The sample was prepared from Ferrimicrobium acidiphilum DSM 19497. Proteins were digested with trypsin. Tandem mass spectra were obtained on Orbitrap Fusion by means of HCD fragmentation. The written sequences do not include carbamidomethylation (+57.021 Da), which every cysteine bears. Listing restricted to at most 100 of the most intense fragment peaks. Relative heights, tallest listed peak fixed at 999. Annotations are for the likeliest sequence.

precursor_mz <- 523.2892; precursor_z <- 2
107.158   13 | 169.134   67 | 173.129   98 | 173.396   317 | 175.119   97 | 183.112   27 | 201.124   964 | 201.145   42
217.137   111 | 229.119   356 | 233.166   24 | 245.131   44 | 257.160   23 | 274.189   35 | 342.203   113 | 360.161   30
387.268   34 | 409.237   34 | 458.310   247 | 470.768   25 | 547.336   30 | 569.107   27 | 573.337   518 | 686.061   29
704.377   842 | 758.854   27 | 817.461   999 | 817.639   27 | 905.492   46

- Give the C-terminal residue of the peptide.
  Arginine [R].

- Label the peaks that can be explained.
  {"y1": 175.119, "y2": 274.189, "y3": 387.268, "y4": 458.310, "y5": 573.337, "y6": 704.377, "y7": 817.461, "y7++": 409.237, "b2": 229.119, "b3": 342.203, "y2-NH3": 257.160, "a2": 201.124, "int. LM-CO": 217.137, "int. LM": 245.131, "int. LMD": 360.161}

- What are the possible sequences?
  * DILMDAIVR	0.99

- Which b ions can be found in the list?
  b2 and b3.

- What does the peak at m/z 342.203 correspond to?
  Identity of m/z 342.203: b3 - the first 3 residues (DIL), charge 1+.